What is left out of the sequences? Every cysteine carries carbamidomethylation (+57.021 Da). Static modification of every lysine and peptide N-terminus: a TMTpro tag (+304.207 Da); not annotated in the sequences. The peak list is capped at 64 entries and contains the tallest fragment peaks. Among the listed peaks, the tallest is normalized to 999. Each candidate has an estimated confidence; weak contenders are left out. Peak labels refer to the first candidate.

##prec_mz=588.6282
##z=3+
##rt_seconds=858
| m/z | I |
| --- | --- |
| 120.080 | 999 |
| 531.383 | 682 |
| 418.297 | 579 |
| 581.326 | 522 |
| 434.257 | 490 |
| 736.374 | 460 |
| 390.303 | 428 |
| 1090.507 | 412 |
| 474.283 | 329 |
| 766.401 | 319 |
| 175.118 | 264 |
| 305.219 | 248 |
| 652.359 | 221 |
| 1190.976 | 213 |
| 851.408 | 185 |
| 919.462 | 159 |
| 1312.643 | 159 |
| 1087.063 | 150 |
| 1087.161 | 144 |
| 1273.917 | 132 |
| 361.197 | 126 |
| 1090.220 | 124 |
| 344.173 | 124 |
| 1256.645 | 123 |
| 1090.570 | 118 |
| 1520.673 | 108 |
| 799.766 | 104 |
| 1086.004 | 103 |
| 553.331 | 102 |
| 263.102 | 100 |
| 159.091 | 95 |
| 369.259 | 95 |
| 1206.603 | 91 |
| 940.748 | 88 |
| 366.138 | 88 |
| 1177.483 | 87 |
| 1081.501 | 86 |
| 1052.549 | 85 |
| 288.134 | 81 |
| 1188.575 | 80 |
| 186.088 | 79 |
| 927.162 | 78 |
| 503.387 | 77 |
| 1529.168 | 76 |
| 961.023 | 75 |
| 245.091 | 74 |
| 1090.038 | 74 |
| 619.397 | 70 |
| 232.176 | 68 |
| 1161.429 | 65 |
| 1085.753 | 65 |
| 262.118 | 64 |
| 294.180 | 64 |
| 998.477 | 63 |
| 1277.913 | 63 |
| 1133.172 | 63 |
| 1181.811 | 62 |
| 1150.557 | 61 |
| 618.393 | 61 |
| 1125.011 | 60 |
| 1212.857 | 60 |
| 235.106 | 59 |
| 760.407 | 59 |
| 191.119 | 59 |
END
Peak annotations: 175.12 y1 +R, 361.20 y2 +W, 474.28 y3 +I, 736.37 y5 +FD, 851.41 y6 +D, 998.48 y7 +F, 434.26 b1 +E, 581.33 b2 +F, 652.36 b3 +A, 766.40 b4 +N, 344.17 y2-NH3, 553.33 a2, 186.09 int. AN, 235.11 int. FD-CO, 262.12 int. NF, 263.10 int. FD, 120.08 imm. F, 159.09 imm. W
Leading candidate: EFANFDFDIWR (prob. 0.99)
Chemical formula: C78[13C]7H115N17[15N]2O22 | Calculated monoisotopic mass: 1762.8640 Da | Share of listed intensity explained: 43% | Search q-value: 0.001 | Protein match: Dystonin (DST, Q03001) | Protein's organism: Homo sapiens | Residues whose order the peaks leave open: F7-D8

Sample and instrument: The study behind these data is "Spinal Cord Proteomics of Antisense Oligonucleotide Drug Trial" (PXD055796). In terms of species, the sample is from Homo sapiens. The sample: run type: fraction series; material: spinal cord tissue; extract: high-pH reversed-phase peptide fraction; fraction: 87. Digestion protease: trypsin. The peptide ions were fragmented by HCD; the mass spectrometer was Orbitrap Astral.